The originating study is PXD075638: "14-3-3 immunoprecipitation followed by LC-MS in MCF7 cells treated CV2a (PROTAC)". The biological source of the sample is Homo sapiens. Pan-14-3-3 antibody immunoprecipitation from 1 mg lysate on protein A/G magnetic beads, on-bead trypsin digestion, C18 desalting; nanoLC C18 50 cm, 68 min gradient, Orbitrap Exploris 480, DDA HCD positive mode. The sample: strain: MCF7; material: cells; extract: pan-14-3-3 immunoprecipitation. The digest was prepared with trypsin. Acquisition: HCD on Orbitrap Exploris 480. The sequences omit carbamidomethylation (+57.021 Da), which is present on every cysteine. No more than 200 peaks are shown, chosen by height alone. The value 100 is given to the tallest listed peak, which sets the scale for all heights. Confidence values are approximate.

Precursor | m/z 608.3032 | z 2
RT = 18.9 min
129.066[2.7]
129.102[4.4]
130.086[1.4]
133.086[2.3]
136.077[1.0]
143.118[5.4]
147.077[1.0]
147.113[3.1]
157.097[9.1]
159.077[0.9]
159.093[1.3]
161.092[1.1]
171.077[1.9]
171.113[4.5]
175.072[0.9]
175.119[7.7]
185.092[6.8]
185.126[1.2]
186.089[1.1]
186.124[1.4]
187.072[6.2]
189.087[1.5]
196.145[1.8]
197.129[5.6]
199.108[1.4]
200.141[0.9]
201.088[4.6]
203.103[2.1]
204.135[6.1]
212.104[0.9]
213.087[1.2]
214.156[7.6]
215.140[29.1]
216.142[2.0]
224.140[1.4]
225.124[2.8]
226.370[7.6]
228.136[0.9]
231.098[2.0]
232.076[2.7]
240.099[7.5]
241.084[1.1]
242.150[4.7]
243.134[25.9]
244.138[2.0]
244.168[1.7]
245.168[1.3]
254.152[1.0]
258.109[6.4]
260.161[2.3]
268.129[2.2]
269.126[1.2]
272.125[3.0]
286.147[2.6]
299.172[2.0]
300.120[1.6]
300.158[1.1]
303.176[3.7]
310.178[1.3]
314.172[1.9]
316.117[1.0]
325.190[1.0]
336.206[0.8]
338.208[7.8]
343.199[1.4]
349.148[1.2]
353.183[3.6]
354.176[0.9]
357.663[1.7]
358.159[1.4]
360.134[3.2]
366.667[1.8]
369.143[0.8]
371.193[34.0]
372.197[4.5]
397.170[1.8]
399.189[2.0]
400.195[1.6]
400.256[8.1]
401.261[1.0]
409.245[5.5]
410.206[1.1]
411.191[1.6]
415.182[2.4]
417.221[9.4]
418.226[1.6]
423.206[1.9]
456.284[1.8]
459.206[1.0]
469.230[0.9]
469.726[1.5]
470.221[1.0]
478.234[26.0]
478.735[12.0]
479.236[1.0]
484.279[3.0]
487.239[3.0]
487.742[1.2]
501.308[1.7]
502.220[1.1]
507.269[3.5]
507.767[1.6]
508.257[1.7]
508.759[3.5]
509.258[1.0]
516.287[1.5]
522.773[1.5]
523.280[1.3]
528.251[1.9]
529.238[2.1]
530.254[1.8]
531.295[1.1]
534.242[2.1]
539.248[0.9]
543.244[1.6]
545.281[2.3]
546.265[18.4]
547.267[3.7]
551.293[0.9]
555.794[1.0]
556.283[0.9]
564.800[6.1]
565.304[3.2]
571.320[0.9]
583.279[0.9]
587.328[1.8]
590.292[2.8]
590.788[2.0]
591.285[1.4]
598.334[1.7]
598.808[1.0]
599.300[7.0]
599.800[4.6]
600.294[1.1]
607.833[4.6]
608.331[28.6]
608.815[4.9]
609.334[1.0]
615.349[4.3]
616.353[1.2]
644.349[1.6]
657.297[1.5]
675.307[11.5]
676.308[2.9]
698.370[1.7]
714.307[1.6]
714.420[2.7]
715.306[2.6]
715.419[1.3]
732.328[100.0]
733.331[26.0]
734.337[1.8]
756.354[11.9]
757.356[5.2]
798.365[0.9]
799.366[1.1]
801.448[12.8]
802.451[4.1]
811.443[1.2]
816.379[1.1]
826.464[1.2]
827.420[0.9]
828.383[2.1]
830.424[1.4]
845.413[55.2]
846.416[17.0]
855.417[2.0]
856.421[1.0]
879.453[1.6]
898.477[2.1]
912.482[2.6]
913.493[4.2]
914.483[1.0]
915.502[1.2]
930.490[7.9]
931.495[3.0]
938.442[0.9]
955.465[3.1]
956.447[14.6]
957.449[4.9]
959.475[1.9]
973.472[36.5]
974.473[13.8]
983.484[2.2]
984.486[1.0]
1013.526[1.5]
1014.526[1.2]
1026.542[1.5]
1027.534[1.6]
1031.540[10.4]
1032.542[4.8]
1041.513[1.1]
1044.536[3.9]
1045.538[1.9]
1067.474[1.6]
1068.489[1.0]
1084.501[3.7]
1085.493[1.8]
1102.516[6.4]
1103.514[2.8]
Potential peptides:
1. LEQLGEENQR (prob. 99%)
PTMs: none
Chemical formula: C49H82N16O20
Theoretical neutral mass: 1214.5891 Da
Precursor error: +2.2 ppm
Explained intensity: 61%
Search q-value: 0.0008
Annotated peaks:
175.119	y_1
303.176	y_2
417.221	y_3
546.265	y_4
675.307	y_5
732.328	y_6
366.667	y_6++
845.413	y_7
423.206	y_7++
973.472	y_8
487.239	y_8++
1102.516	y_9
243.134	b_2
371.193	b_3
484.279	b_4
528.251	y_4-H2O
529.238	y_4-NH3
657.297	y_5-H2O
715.306	y_6-NH3
357.663	y_6-H2O++
358.159	y_6-NH3++
828.383	y_7-NH3
955.465	y_8-H2O
956.447	y_8-NH3
478.234	y_8-H2O++
1084.501	y_9-H2O
543.244	y_9-NH3++
225.124	b_2-H2O
353.183	b_3-H2O
215.140	a_2
343.199	a_3
456.284	a_4
599.300	precursor-H2O++
143.118	int. LG-CO
159.077	int. GE-CO
171.113	int. LG
187.072	int. GE
214.156	int. QL-CO
240.099	int. EQ-H2O
242.150	int. QL
258.109	int. EQ
299.172	int. QLG
300.158	int. LGE
316.117	int. GEE
216.142	a_2 M+1
244.138	b_2 M+1
372.197	b_3 M+1
418.226	y_3 M+1
478.735	y_8-H2O++ M+1
479.236	y_8-H2O++ M+2
487.742	y_8++ M+1
547.267	y_4 M+1
599.800	precursor-H2O++ M+1
676.308	y_5 M+1
733.331	y_6 M+1
734.337	y_6 M+2
846.416	y_7 M+1
957.449	y_8-NH3 M+1
974.473	y_8 M+1
1103.514	y_9 M+1